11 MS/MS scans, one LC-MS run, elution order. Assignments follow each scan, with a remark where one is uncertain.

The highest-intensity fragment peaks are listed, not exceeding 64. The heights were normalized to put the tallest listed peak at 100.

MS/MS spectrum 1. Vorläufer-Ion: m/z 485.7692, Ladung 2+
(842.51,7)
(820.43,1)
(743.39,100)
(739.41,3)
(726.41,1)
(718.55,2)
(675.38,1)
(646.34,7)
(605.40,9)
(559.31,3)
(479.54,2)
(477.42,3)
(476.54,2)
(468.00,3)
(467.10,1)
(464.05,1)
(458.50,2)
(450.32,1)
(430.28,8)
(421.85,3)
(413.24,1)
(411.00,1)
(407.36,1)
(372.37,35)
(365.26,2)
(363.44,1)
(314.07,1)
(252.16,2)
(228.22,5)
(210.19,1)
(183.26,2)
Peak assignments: b2 228.22, y7 2+ 372.37, y8 2+ 421.85, y4 430.28, y5 559.31, y6 646.34, y7 743.39, y8 842.51
Proposed sequence: KVPSEPGTR [95%]
Modified residues: none
Theoretical neutral mass: 969.5243 Da
Mass error: -0.5 ppm
Precursor neutral mass: 969.524 Da

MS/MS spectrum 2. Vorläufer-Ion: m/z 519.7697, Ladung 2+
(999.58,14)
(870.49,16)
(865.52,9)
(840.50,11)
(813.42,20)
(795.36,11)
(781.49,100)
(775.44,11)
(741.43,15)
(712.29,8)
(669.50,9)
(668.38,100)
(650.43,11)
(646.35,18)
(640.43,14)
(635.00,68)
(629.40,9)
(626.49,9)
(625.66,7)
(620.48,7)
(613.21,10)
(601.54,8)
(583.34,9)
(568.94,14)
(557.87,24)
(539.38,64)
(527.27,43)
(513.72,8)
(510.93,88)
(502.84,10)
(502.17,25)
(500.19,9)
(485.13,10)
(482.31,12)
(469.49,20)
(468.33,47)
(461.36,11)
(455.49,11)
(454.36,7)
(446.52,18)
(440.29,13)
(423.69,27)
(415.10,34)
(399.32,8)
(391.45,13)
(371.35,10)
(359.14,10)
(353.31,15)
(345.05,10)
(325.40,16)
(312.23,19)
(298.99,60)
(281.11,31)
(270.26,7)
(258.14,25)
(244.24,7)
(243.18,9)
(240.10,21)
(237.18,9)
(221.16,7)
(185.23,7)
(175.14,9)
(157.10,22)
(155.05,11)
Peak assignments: y1-H2O 157.10, y1 175.14, b2-H2O 240.10, b2 258.14, y5 2+ 270.26, y2 312.23, b3-H2O 353.31, b3 371.35, y7 2+ 391.45, y8 2+ 455.49, y4 468.33, y4 isotope 469.49, b4-H2O 482.31, b4 500.19, precursor-H2O 2+ 510.93, y5 539.38, y6-H2O 650.43, y6 668.38, y6 isotope 669.50, y7 781.49
Proposed sequence: EQIEAGVHR [98%]
Modified residues: none
Theoretical neutral mass: 1037.5254 Da
Mass error: -0.5 ppm
Precursor neutral mass: 1037.525 Da

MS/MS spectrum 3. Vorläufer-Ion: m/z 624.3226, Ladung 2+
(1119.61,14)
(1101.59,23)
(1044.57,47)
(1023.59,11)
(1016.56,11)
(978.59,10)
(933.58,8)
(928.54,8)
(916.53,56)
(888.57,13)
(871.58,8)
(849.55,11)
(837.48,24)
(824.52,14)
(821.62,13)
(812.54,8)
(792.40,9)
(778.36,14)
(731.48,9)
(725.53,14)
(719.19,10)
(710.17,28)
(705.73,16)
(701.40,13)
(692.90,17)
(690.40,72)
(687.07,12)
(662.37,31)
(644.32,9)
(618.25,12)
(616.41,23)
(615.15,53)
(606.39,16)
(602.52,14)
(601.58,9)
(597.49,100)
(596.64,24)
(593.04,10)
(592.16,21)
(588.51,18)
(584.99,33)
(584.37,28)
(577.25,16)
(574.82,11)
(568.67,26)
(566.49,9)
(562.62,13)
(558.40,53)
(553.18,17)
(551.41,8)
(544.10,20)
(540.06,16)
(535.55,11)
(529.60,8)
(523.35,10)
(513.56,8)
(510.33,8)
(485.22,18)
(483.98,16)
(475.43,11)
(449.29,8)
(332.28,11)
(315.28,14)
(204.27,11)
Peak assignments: no ion series assigned
Proposed sequence: no confident match
Precursor neutral mass: 1246.631 Da

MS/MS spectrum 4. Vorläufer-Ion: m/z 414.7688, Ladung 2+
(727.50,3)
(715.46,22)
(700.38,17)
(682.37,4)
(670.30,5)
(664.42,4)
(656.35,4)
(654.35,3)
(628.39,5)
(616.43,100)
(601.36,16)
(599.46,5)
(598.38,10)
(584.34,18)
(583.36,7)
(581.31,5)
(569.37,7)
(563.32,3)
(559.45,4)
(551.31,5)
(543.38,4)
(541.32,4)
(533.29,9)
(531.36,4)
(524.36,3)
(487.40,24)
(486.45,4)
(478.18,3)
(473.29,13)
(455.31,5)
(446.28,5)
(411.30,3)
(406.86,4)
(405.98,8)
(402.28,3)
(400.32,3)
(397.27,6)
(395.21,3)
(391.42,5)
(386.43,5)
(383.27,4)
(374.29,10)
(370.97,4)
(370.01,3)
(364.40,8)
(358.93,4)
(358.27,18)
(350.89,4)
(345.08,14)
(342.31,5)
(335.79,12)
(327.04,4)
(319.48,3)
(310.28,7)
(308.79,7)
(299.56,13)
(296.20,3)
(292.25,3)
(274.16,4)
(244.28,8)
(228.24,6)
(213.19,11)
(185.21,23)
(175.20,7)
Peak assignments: y1 175.20, a2 185.21, b2 213.19, y4 2+ 244.28, b3 342.31, y6 2+ 358.27, y3 374.29, b4 455.31, y4 487.40, y5-H2O 598.38, y5 616.43, y6 715.46
Proposed sequence: LVELAKR [50%]; or LVELARK [15%]
Another sequence also explains some of the peaks.
Precursor neutral mass: 827.523 Da

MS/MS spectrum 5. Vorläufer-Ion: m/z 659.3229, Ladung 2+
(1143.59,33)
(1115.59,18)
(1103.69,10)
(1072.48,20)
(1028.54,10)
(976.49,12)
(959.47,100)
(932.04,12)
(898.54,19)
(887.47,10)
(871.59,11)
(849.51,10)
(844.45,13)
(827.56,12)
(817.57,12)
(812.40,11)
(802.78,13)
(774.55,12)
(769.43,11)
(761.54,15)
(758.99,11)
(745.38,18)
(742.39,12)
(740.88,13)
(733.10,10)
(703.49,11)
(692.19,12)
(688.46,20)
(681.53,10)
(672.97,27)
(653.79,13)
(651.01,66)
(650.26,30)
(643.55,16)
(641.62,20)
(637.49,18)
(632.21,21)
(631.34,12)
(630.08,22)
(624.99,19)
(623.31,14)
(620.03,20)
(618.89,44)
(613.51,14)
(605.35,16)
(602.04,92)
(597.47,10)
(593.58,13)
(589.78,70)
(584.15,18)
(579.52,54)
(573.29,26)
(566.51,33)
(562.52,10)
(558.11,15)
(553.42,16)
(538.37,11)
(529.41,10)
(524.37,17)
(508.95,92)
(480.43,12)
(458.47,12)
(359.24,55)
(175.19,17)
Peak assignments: y1 175.19, y3 359.24, y8 2+ 458.47, y9 2+ 508.95, y10 2+ 566.51, y5 573.29, y11 2+ 602.04, precursor-H2O 2+ 650.26, y6 688.46, b7 745.38, y7 or b8 844.45, y8-NH3 898.54, b9 959.47, b10 1072.48, a11 1115.59, b11 1143.59
Proposed sequence: DADTARDVDLAR [99%]
Modified residues: none
Theoretical neutral mass: 1316.6321 Da
Mass error: -0.6 ppm
Precursor neutral mass: 1316.631 Da

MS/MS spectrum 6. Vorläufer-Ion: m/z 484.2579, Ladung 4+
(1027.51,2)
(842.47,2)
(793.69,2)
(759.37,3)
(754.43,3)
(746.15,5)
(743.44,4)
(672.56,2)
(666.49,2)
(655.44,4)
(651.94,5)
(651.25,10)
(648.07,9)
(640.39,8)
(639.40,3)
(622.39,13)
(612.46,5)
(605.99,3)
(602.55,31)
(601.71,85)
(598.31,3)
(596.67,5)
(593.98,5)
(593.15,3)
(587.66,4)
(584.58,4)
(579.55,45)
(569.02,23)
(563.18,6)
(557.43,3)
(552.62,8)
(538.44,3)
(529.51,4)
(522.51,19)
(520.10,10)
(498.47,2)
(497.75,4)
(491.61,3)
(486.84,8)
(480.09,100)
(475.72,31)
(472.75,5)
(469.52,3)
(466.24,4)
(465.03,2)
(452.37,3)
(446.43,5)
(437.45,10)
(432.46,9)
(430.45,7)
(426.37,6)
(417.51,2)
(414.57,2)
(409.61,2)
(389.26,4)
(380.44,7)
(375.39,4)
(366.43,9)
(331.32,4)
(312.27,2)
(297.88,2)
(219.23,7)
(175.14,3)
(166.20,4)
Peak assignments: y1 175.14, y2 331.32, y10 3+ 432.46, b8-H2O 2+ 437.45, precursor-H2O 4+ 480.09, y8 2+ 522.51, b10 2+ 538.44, y14 3+ 569.02, y9 2+ 579.55, b6-H2O 622.39, b6 640.39, y10 2+ 648.07, y12 2+ 746.15, b7-H2O 759.37, y6-NH3 842.47
Proposed sequence: ETGRPVHNALVWQDRR [99%]
Modified residues: none
Theoretical neutral mass: 1933.0031 Da
Mass error: -0.3 ppm
Precursor neutral mass: 1933.002 Da

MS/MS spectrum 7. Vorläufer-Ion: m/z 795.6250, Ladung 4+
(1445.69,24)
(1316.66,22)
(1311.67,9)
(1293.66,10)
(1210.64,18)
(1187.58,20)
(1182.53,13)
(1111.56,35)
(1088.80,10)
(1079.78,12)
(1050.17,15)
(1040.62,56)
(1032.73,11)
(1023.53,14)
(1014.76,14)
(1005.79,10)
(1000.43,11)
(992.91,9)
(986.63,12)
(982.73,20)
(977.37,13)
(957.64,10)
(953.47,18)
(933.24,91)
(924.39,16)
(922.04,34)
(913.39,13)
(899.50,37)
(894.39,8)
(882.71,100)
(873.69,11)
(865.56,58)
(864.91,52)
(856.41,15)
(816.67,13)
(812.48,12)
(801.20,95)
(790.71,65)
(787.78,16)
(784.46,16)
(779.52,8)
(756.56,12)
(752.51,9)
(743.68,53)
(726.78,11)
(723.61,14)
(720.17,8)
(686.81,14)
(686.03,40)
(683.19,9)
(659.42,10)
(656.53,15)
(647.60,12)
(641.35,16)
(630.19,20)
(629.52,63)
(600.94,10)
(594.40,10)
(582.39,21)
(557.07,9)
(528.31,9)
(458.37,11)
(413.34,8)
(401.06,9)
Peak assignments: no ion series assigned
Proposed sequence: not identified
Precursor neutral mass: 3178.471 Da

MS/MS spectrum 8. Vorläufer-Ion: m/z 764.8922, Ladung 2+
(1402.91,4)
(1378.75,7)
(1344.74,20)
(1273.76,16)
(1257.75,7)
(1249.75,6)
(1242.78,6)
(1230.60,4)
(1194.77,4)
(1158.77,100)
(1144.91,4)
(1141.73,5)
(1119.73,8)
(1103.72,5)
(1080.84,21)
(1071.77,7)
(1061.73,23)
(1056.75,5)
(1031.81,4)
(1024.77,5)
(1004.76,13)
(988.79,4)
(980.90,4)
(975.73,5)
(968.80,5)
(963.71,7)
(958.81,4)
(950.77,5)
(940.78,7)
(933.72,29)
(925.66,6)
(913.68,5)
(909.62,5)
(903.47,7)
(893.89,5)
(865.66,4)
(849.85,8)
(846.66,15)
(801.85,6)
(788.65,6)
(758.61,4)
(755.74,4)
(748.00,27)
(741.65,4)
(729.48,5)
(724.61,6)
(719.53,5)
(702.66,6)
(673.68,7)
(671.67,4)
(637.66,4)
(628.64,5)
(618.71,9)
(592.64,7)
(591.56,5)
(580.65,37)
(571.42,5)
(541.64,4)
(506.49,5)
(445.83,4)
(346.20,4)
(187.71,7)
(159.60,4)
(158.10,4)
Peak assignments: y5 618.71, y12 2+ 637.66, y7 846.66, y8 933.72, y9 1004.76, b11 1024.77, y10 1061.73, b12-H2O 1119.73, y11-NH3 1141.73, y11 1158.77, y12 1273.76, y13 1344.74
Proposed sequence: AIADPGASVELLC(cam)GR [95%]
Modified residues: carbamidomethylation on C13
Theoretical neutral mass: 1527.7715 Da
Mass error: -1.1 ppm
Precursor neutral mass: 1527.770 Da

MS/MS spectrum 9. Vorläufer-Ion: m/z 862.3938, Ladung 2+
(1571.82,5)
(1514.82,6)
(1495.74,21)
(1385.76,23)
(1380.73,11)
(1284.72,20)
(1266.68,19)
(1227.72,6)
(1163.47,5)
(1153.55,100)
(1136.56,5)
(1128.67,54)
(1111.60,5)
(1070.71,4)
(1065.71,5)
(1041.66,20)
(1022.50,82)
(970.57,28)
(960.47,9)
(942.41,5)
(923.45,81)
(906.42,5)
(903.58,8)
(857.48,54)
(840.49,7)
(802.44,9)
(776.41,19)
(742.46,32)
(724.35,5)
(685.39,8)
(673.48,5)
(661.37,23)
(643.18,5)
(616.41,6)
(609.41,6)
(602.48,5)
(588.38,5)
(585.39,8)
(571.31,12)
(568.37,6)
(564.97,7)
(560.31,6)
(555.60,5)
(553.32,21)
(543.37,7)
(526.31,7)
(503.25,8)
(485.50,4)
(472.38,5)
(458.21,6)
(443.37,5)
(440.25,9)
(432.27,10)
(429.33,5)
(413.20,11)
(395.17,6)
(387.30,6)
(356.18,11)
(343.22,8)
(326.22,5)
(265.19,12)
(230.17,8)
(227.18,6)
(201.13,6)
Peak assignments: a2 201.13, b3-H2O 326.22, y2-H2O 343.22, y3 432.27, b4-H2O 440.25, b4 458.21, a5 543.37, b5-H2O 553.32, b5 571.31, y5 661.37, b6-NH3 685.39, y6 776.41, y7-NH3 906.42, y7 923.45, y8 1022.50, y9-NH3 1136.56, y9 1153.55, y10 1266.68, y11 1380.73, y12 1495.74
Proposed sequence: EVDNLMVFDNDAWR [99%]
Modified residues: none
Theoretical neutral mass: 1722.7672 Da
Mass error: +3.4 ppm
Precursor neutral mass: 1722.773 Da

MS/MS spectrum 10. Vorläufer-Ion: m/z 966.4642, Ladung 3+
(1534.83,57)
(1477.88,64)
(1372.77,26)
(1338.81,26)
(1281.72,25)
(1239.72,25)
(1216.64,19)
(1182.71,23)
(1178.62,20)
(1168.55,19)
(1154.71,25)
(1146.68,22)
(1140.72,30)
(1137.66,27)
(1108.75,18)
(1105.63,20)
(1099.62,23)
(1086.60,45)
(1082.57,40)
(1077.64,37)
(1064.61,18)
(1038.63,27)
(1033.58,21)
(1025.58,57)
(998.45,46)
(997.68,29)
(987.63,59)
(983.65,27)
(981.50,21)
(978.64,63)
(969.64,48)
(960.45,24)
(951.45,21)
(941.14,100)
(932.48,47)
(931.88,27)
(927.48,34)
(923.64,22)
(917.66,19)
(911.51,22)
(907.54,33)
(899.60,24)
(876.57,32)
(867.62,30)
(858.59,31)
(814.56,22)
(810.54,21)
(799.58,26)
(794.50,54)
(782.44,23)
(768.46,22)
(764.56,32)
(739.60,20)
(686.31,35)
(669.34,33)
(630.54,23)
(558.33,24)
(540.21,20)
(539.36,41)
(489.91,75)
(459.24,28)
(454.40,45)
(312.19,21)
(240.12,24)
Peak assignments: no ion series assigned
Proposed sequence: no reliable match
Precursor neutral mass: 2896.371 Da

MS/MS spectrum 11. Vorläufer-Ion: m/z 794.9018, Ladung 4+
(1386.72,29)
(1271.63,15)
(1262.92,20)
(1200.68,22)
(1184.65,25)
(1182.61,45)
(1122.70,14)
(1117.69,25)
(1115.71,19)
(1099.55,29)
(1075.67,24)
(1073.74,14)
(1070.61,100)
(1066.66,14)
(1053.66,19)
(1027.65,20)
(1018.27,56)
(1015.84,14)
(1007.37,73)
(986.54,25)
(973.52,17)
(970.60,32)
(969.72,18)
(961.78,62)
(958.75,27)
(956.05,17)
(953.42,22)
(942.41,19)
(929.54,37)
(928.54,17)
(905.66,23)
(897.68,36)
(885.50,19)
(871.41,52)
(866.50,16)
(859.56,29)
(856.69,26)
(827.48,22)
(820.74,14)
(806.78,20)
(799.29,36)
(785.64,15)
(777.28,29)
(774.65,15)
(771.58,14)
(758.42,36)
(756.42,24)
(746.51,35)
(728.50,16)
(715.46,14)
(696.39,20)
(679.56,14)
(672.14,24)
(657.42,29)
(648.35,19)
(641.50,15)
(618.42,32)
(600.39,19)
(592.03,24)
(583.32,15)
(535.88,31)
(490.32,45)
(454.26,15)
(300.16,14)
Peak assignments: no ion series assigned
Proposed sequence: no confident match
Precursor neutral mass: 3175.578 Da

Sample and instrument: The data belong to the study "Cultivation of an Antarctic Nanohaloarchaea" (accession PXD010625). Experimental condition: run type: fraction series; organism: Candidatus Nanohaloarchaeum antarcticus with Halorubrum lacusprofundi (enrichment co-culture); material: cells (whole cell protein extract); extract: SDS-PAGE gel slice, in-gel trypsin digest; fraction: gel slice 52-95 kDa. Protein cleavage by trypsin. Note that the instrument was Orbitrap Fusion Lumos. The fragment scans are low resolution (about ±0.5 m/z).